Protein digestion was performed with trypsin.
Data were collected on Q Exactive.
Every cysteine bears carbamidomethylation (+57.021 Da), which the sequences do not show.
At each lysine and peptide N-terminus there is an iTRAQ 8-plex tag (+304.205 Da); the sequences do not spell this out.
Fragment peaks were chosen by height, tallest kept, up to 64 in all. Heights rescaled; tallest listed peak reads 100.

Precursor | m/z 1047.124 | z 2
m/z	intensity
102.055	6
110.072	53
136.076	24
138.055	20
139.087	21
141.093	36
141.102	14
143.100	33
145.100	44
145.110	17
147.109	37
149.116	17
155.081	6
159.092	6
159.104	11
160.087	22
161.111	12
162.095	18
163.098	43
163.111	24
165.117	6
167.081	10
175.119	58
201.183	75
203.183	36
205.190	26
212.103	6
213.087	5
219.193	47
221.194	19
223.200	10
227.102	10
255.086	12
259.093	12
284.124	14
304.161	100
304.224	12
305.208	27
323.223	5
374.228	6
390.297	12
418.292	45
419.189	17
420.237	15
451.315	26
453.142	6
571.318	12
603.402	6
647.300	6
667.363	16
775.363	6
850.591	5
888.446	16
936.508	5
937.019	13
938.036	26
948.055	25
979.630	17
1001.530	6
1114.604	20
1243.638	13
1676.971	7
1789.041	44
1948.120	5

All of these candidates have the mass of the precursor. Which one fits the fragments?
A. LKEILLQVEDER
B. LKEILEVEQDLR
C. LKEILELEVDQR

Answer: A

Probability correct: 99%
Ion assignments: Imm-E at 102.055; y1 at 175.119; y2 at 304.161; a1 at 390.297; b1 at 418.292; y3 at 419.189; y5 at 647.300; y6 at 775.363; b2 at 850.591; y7 at 888.446; b3 at 979.630; y8 at 1001.530; y9 at 1114.604; y10 at 1243.638